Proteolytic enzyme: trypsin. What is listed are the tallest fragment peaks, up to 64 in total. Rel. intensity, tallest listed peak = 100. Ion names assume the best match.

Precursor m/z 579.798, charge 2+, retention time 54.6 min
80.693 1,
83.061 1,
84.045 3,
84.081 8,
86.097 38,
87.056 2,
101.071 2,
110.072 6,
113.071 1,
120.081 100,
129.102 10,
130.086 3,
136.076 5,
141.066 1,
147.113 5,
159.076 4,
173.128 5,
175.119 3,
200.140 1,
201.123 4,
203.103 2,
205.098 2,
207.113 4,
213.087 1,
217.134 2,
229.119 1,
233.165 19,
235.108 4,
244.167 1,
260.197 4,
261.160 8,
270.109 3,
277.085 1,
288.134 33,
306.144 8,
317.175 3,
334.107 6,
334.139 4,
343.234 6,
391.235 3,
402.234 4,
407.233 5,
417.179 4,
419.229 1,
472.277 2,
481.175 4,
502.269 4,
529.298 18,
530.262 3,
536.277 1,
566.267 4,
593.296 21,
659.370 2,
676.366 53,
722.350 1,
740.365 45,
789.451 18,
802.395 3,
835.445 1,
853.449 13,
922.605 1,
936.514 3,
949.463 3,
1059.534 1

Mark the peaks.
y1 +K 147.113; y2 +L 260.197; y3 +M[Oxidation] 407.233; y4 +E 536.277; y5 +G 593.296; y6 +F 740.365; y7 +I 853.449; b2 +AS 159.076; b3 +F 306.144; b4 +I 419.229; y1-H2O 129.102; y1-NH3 130.086; y3-CH4SO 343.234; y4-CH4SO 472.277; y5-CH4SO 529.298; y6-CH4SO 676.366; y6-H2O 722.350; y7-CH4SO 789.451; y7-H2O 835.445; y8-CH4SO 936.514; b2-H2O 141.066; b3-H2O 288.134; a4 391.235; int(FG) 205.098; int(SF-CO) 207.113; int(FI-CO) 233.165; int(SF) 235.108; int(FI) 261.160; int(EM[Oxidation]) 277.085; int(GEM[Oxidation]) 334.107; int(FGE) 334.139; int(FGEM[Oxidation]) 481.175; immonium E-H2O 84.045; immonium K-NH3 84.081; immonium L/I 86.097; immonium F 120.081

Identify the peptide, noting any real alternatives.
- ASFIFGEM[Oxidation]LK (confident)
Likely co-fragmented peptide: LPFGDLDPTGK [z=2] - y4 402.234; b5 530.262; y8 802.395; y9 949.463